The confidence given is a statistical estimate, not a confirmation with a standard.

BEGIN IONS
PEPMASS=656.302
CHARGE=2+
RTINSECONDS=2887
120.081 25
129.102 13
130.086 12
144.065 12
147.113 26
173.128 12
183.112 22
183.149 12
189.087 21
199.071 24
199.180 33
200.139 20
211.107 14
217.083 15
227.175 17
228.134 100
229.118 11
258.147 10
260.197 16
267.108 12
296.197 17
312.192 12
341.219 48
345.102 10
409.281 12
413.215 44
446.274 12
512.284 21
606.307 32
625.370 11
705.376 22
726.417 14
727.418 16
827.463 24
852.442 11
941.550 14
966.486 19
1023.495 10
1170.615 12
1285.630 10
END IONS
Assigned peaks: y4 606.307; y1 147.113; immonium F 120.081; b2-H2O 199.071; y5 705.376; a2 189.087; y7 966.486; y2 260.197; b2 217.083; y1-H2O 129.102; y1-NH3 130.086; y3 446.274; y6 852.442
Candidates:
- DTENFVC[+57.0215]WLK 0.90
Mods: carbamidomethylation on C7
Elemental formula: C59H86N14O18S
Calculated monoisotopic mass: 1310.5965 Da
Share of listed intensity explained: 31%
Cleavages seen: 8 of 9
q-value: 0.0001
Protein match: Ribosomal lysine N-methyltransferase 4 (RKM4, Q12504)
Residues: 7-16
Protein's organism: Saccharomyces cerevisiae
Neutral mass: 1310.589 Da

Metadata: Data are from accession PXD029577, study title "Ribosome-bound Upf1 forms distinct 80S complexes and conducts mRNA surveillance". organism=Saccharomyces cerevisiae. Sample conditions: method: Orbitrap Fusion Lumos, C-terminal FLAG tag dataset. Proteins were cut into peptides with trypsin.